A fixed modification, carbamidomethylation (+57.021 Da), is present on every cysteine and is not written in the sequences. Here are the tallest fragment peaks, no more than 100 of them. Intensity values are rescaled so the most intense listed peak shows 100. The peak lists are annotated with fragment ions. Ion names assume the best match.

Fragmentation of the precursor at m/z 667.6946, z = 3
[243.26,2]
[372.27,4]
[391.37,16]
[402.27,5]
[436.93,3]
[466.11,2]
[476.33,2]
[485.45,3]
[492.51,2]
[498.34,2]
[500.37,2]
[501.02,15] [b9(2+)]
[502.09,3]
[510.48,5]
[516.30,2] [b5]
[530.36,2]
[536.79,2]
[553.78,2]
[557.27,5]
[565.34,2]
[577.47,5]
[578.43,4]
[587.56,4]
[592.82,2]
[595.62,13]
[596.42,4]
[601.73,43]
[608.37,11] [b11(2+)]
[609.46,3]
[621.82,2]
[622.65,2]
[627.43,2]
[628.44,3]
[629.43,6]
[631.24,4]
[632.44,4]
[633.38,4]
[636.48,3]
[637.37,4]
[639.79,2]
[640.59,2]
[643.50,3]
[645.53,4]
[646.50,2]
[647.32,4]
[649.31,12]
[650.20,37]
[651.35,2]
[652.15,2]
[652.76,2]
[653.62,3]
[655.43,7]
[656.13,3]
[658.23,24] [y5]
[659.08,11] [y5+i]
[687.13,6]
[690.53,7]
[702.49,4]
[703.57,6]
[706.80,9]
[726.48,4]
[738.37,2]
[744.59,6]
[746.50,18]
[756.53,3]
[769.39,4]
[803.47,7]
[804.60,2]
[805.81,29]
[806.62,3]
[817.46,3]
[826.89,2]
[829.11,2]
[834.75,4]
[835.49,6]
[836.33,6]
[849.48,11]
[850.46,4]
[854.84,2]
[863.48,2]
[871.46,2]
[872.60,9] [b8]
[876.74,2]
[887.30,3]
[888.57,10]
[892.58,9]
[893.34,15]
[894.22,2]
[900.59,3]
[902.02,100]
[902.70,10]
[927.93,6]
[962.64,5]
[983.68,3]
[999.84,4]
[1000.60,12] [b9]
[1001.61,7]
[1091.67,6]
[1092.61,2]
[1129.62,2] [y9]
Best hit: TISLTNIEQQSQLNQRK - high
Elemental formula: C83H145N27O30 | Theoretical neutral mass: 2000.0651 Da | Error: -1.5 ppm | Share of listed intensity explained: 13% | Bonds covered: 5 of 16 | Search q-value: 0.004 | Source protein: Protein MGA2 (MGA2, P40578) | Location: 465-481 | Taxon: Saccharomyces cerevisiae | Precursor neutral mass: 2000.062 Da

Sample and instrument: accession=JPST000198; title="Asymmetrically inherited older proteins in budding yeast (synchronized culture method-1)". Sample origin: Saccharomyces cerevisiae. Sample conditions: material: mother cells; treatment: alpha-factor synchronization; time: one cell cycle after G1 release; fraction: fraction 3. Digestion enzyme: trypsin. These spectra were measured on LTQ Orbitrap. Fragment masses are of low resolution, good to about 0.5 m/z.